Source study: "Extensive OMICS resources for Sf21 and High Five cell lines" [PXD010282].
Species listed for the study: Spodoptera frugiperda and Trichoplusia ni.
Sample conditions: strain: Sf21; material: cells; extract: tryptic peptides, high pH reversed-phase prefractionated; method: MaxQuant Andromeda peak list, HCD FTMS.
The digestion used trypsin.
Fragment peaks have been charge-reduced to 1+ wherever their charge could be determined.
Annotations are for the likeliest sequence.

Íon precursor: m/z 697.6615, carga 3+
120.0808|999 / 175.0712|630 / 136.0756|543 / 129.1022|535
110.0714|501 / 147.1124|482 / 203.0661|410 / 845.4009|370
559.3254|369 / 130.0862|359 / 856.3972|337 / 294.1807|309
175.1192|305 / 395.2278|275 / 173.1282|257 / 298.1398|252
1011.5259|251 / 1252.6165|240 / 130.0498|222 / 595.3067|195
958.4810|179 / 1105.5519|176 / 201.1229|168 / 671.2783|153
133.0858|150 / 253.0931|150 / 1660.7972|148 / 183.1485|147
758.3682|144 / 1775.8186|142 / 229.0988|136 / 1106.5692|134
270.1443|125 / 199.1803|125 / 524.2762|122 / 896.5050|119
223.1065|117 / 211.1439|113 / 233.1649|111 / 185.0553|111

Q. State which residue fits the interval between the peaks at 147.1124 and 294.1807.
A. A residue mass of 147.0684, that of phenylalanine (F), matches the observed gap of 147.0683.

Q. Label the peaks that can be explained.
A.
110.0714,H immonium
120.0808,F immonium
129.1022,y1-H2O
130.0862,y1-NH3
136.0756,Y immonium
147.1124,y1
173.1282,int. SL-CO
175.0712,a2
185.0553,b2-H2O
201.1229,int. SL
203.0661,b2
253.0931,int. DH
294.1807,y2
298.1398,b3-H2O
395.2278,y3
595.3067,y5
758.3682,y6
845.4009,y7
958.4810,y8
1105.5519,y9
1252.6165,y10
1660.7972,y14
1775.8186,y15

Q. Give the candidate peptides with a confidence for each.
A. DSLDGVDHFFLSYAETFK
Certainty: 0.99

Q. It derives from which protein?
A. Uncharacterized protein LOC118274123 (LOC118274123, A0A9R0ENU1, Spodoptera frugiperda), residues 141 to 158 (not unique: other genes encoding it, 1).

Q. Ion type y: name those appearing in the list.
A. y1, y2, y3, y5, y6, y7, y8, y9, y10, y14 and y15.

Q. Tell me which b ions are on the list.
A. b2.

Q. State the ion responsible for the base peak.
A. m/z 120.0808 represents F immonium, namely the immonium ion of phenylalanine.